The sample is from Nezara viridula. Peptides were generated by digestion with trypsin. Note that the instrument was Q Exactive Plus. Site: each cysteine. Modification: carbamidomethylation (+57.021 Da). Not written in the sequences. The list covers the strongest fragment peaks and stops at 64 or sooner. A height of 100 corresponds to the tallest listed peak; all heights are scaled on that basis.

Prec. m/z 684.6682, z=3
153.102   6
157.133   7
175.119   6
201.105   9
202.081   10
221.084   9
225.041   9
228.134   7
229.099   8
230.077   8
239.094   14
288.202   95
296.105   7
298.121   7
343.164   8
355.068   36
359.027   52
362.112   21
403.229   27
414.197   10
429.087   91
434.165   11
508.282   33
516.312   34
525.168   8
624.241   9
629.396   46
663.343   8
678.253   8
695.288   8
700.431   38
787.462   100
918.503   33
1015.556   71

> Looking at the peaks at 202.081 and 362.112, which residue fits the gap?
The residue matching the gap of 160.031 is cysteine (C) with carbamidomethylation, residue mass 160.031.

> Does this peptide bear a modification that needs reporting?
None to report.

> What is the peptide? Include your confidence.
SNCYVALNDPMSAILDLR (0.99)

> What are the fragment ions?
175.119 y1
201.105 PM-CO internal
202.081 b2
228.134 LN internal
229.099 PM internal
230.077 ND internal
288.202 y2
362.112 b3
403.229 y3
414.197 ALND internal
508.282 y9²⁺
516.312 y4
624.241 b5
629.396 y5
678.253 b6-NH3
700.431 y6
787.462 y7
918.503 y8
1015.556 y9

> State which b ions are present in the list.
b2, b3 and b5.

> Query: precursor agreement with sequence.
Taking 684.6678 as the calculated m/z, the error equals +0.6 ppm.

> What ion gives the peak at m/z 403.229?
The peak at m/z 403.229 comes from y3, that is, the last 3 residues (DLR), charge 1+.